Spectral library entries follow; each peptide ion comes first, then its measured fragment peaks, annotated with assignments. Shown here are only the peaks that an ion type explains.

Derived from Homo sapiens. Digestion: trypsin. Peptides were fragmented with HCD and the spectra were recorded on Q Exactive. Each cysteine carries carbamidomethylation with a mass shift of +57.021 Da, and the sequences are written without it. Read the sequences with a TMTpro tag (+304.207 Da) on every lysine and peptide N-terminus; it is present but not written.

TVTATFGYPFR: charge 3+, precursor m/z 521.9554
112.087 | 3.1 Imm-R-NH3;
120.081 | 100.0 Imm-F;
136.076 | 35.8 Imm-Y;
145.097 | 6.9 TA-CO internal;
155.082 | 4.0 TA-H2O internal;
158.092 | 6.9 y1-NH3+;
173.092 | 4.2 TA internal;
175.119 | 32.9 y1+;
177.102 | 3.8 FG-CO internal;
205.097 | 4.0 FG internal;
210.124 | 3.6 y3++;
217.134 | 19.9 PF-CO internal;
221.129 | 17.4 TF-CO internal;
231.113 | 3.6 TF-H2O internal;
245.129 | 13.9 PF internal;
249.123 | 3.8 TF internal;
305.161 | 13.8 y2-NH3+;
305.214 | 6.3 whole tag;
306.145 | 3.8 TFG internal;
322.188 | 5.4 y2+;
378.268 | 6.1 a1+;
402.214 | 43.6 y3-NH3+;
406.262 | 59.8 b1+;
419.240 | 38.3 y3+;
477.336 | 7.4 a2+;
487.320 | 7.9 b2-H2O+;
505.331 | 40.4 b2+;
565.277 | 3.2 y4-NH3+;
578.384 | 3.6 a3+;
582.304 | 14.0 y4+;
588.368 | 30.0 b3-H2O+;
606.379 | 34.0 b3+;
639.325 | 64.4 y5+;
649.420 | 3.9 a4+;
659.405 | 5.9 b4-H2O+;
677.416 | 18.3 b4+;
760.453 | 13.5 b5-H2O+;
778.463 | 7.0 b5+;
786.394 | 22.4 y6+;
887.441 | 8.8 y7+;
958.477 | 3.1 y8+
Reliability: 0.99

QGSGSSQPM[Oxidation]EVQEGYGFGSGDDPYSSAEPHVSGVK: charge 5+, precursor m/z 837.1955
101.071 | 9.9 Imm-Q;
110.072 | 12.4 Imm-H;
120.081 | 73.7 Imm-F;
136.076 | 74.7 Imm-Y;
145.061 | 12.4 GS internal;
177.102 | 15.7 GF-CO internal;
193.097 | 8.4 GY-CO internal;
205.097 | 10.8 GF internal;
207.124 | 9.9 PH-CO internal;
216.098 | 7.7 SQ internal;
221.092 | 6.6 GY internal;
233.128 | 23.0 PY-CO internal;
235.119 | 40.4 PH internal;
245.095 | 35.6 PM[Oxidation] internal;
258.108 | 9.2 QE internal;
261.123 | 10.1 PY internal;
277.085 | 7.1 M[Oxidation]E internal;
305.214 | 10.7 whole tag;
315.130 | 8.8 QEG internal;
334.188 | 7.8 PHV internal;
348.156 | 8.1 PYS internal;
374.138 | 52.4 PM[Oxidation]E internal;
375.115 | 6.8 SGDD internal;
433.273 | 27.9 b1+;
451.320 | 43.2 y1+;
465.788 | 8.8 y6++;
473.207 | 23.4 PM[Oxidation]EV internal;
490.295 | 14.8 b2+;
514.315 | 44.4 y7++;
550.388 | 8.0 y2+;
577.327 | 20.7 b3+;
601.265 | 12.7 PM[Oxidation]EVQ internal;
607.410 | 31.3 y3+;
634.347 | 33.5 b4+;
635.271 | 10.9 PYSSAE internal;
657.870 | 8.5 y10++;
693.385 | 7.3 a5+;
694.442 | 85.9 y4+;
701.386 | 22.6 y11++;
703.370 | 9.7 b5-H2O+;
721.380 | 31.7 b5+;
730.308 | 6.5 PM[Oxidation]EVQE internal;
782.917 | 12.6 y12++;
790.402 | 13.2 b6-H2O+;
793.510 | 34.4 y5+;
808.412 | 24.2 b6+;
831.441 | 37.0 y13++;
908.476 | 17.6 a7+;
918.459 | 19.9 b7-H2O+;
930.570 | 9.4 y6+;
936.471 | 100.0 b7+;
1027.622 | 49.1 y7+;
1047.010 | 7.8 y18++
Reliability: 0.99

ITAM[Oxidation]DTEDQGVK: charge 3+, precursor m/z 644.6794
101.071 | 7.5 Imm-Q;
102.055 | 6.2 Imm-E;
186.087 | 4.5 QG internal;
189.087 | 7.0 DT-CO internal;
199.071 | 13.0 DT-H2O internal;
203.102 | 4.0 TE-CO internal;
213.087 | 3.1 TE-H2O internal;
217.082 | 8.2 DT internal;
231.097 | 5.6 TE internal;
244.093 | 9.7 DQ internal;
263.069 | 10.0 M[Oxidation]D internal;
301.113 | 5.6 DQG internal;
305.214 | 18.2 whole tag;
328.113 | 5.2 DTE-H2O internal;
334.106 | 3.7 AM[Oxidation]D internal;
346.125 | 3.2 DTE internal;
390.303 | 16.9 a1+;
418.298 | 47.9 b1+;
451.320 | 100.0 y1+;
501.335 | 9.5 b2-H2O+;
519.346 | 35.2 b2+;
550.388 | 18.9 y2+;
562.388 | 6.2 a3+;
572.372 | 10.3 b3-H2O+;
590.383 | 72.0 b3+;
607.409 | 42.2 y3+;
673.420 | 10.4 b4-CH4SO+;
718.441 | 10.7 y4-NH3+;
735.469 | 4.6 y4+;
737.418 | 19.3 b4+;
788.447 | 13.9 b5-CH4SO+;
850.496 | 4.6 y5+;
852.445 | 12.0 b5+;
953.492 | 3.2 b6+;
1133.563 | 3.1 b8-CH4SO+
Reliability: 0.99

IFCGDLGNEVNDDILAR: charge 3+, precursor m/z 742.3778
102.055 | 7.1 Imm-E;
120.081 | 26.2 Imm-F;
158.092 | 7.8 y1-NH3+;
172.072 | 12.1 GN internal;
175.119 | 44.0 y1+;
201.123 | 10.4 DL-CO internal;
216.098 | 5.1 NE-CO internal;
218.059 | 4.5 CG internal;
226.082 | 7.6 NE-H2O internal;
229.118 | 6.0 DL internal;
229.130 | 8.0 y2-NH3+;
230.077 | 10.2 ND internal;
244.093 | 9.7 NE internal;
246.156 | 17.5 y2+;
301.114 | 10.0 GNE internal;
305.214 | 15.9 whole tag;
308.106 | 4.3 FC internal;
333.086 | 20.9 CGD internal;
342.215 | 7.3 y3-NH3+;
345.104 | 17.6 NDD internal;
359.240 | 19.3 y3+;
390.303 | 26.3 a1+;
418.298 | 100.0 b1+;
444.172 | 4.8 VNDD internal;
458.188 | 7.8 EVND internal;
472.324 | 50.4 y4+;
480.153 | 5.9 FCGD internal;
537.372 | 6.1 a2+;
565.367 | 59.8 b2+;
587.351 | 35.1 y5+;
697.402 | 5.0 a3+;
702.378 | 15.7 y6+;
725.397 | 13.5 b3+;
782.420 | 7.7 b4+;
799.390 | 9.7 y7-NH3+;
816.421 | 56.9 y7+;
897.445 | 98.6 b5+;
915.489 | 35.8 y8+;
1010.530 | 8.7 b6+;
1026.522 | 4.7 y9-H2O+;
1044.531 | 11.6 y9+;
1067.551 | 6.6 b7+;
1158.575 | 7.3 y10+;
1198.572 | 7.9 y11-NH3+;
1215.597 | 16.5 y11+
Reliability: 0.99

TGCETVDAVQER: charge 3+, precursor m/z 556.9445
101.071 | 13.8 Imm-Q;
102.055 | 34.6 Imm-E;
112.087 | 5.6 Imm-R-NH3;
158.093 | 16.1 y1-NH3+;
159.076 | 7.3 DA-CO internal;
173.129 | 18.6 TV-CO internal;
175.119 | 47.5 y1+;
187.072 | 9.5 DA internal;
201.124 | 5.1 TV internal;
215.103 | 7.8 VD internal;
228.135 | 7.3 VQ internal;
258.109 | 5.8 QE internal;
286.140 | 14.1 VDA internal;
287.134 | 6.6 y2-NH3+;
304.161 | 9.6 y2+;
305.215 | 9.3 whole tag;
406.263 | 31.1 b1+;
415.194 | 12.7 y3-NH3+;
432.221 | 23.6 y3+;
445.274 | 5.5 b2-H2O+;
463.284 | 52.3 b2+;
531.289 | 24.5 y4+;
595.320 | 26.5 a3+;
602.326 | 70.6 y5+;
623.315 | 54.7 b3+;
700.329 | 4.9 y6-NH3+;
717.353 | 100.0 y6+;
724.363 | 14.6 a4+;
752.357 | 45.1 b4+;
816.421 | 24.1 y7+;
825.409 | 5.1 a5+;
835.394 | 26.5 b5-H2O+;
853.405 | 14.0 b5+;
917.470 | 12.4 y8+
Reliability: 0.99